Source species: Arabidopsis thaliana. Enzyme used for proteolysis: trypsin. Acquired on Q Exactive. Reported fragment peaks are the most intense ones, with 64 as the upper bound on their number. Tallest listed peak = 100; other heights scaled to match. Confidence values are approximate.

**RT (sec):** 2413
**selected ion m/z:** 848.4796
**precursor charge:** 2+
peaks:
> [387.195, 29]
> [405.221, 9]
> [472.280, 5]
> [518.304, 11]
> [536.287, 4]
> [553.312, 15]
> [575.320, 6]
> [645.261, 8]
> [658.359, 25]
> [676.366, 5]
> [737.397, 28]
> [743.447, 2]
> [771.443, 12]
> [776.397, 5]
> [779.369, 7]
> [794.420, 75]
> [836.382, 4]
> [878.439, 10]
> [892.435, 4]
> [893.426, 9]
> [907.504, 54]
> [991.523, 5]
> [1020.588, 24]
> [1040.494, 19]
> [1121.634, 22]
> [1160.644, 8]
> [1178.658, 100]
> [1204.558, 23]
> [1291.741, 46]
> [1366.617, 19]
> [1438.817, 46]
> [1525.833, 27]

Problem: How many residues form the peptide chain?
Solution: It contains 16 residues.

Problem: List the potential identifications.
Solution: [+57.0215]-ISFLGTLIGPSPPSPR (prob. 0.90)

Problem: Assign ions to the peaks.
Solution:
b4: 518.304
y5-NH3: 536.287
y5: 553.312
b5: 575.320
b6-H2O: 658.359
b6: 676.366
y7: 737.397
b7-H2O: 771.443
y8: 794.420
y9: 907.504
y10: 1020.588
y11: 1121.634
y12-H2O: 1160.644
y12: 1178.658
y13: 1291.741
y14: 1438.817
y15: 1525.833

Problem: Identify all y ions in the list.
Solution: y5, y7, y8, y9, y10, y11, y12, y13, y14 and y15.

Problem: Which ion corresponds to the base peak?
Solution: The ion y12 gives the peak at m/z 1178.658; it corresponds to the last 12 residues (GTLIGPSPPSPR), charge 1+.